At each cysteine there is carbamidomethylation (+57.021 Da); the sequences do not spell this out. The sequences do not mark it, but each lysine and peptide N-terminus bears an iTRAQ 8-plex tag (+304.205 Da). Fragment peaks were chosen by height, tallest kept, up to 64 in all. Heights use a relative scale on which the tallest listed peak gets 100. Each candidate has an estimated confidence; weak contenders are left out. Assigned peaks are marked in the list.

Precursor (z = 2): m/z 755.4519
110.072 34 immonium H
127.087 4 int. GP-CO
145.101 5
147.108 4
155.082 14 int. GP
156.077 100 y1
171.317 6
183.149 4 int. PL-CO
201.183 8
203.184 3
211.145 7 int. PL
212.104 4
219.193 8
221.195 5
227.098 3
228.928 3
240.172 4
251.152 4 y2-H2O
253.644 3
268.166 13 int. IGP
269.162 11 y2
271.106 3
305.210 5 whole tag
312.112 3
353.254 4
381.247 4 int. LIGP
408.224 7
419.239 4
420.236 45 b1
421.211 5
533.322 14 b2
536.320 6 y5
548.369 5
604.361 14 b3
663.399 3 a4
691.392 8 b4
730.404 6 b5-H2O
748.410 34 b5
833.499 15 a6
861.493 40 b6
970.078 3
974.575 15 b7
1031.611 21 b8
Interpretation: DIASGLIGPLIH
Probability: 0.99
Formula: C62[13C]7H116N17[15N]O19
Neutral mass: 1508.889 Da
Peptide ends: one end was not made by the enzyme
Order not fixed by the main ion series: P9-L10

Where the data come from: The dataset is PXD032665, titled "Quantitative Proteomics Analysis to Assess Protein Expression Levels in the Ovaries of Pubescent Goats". The sample was prepared from Capra hircus. The sample: strain: Anhui white goat; material: ovary; itraq mix: prepubertal and pubertal ovaries. The proteins underwent trypsin digestion. Acquired on Q Exactive HF.